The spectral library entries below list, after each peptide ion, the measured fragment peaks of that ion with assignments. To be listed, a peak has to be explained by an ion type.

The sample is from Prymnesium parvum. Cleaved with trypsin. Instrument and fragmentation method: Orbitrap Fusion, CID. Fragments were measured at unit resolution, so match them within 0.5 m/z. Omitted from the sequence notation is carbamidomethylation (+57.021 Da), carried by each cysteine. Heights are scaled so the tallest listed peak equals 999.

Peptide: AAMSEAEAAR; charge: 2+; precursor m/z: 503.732
175.08	128	y1
229.17	276	y2-NH3
246.13	262	y2 or a3
274.11	170	b3
317.22	269	y3
343.24	65	b4-H2O
361.09	199	b4
432.71	968	y8²⁺
446.22	444	y4
472.18	243	b5-H2O
473.33	52	b5-H2O M+1
490.20	445	b5
494.77	953	parent-H2O²⁺
517.29	914	y5
543.22	72	b6-H2O
561.25	285	b6
646.31	412	y6
715.38	82	y7-H2O
733.37	999	y7
761.28	194	b8
832.30	239	b9
864.40	305	y8
Confidence: 99%

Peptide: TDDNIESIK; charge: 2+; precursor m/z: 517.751
189.07	83	a2
217.12	276	b2
242.25	70	y2-H2O
332.07	85	b3
347.25	254	y3
429.17	60	b4-NH3
446.21	75	b4
467.13	101	y8²⁺
476.20	276	y4
508.28	999	parent-H2O²⁺
559.18	71	b5
589.30	128	y5
688.27	61	b6
703.48	88	y6
818.53	315	y7
870.37	61	b8-H2O
871.29	69	b8-NH3
933.49	57	y8
Confidence: 99%

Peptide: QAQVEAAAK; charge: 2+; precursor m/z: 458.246
218.16	35	y2
289.15	23	y3
311.19	100	b3-NH3
360.22	83	y4
385.21	121	y8-H2O²⁺
410.23	84	b4-NH3
449.26	999	parent-H2O²⁺
489.26	154	y5
539.24	24	b5-NH3
588.36	65	y6
Confidence: 99%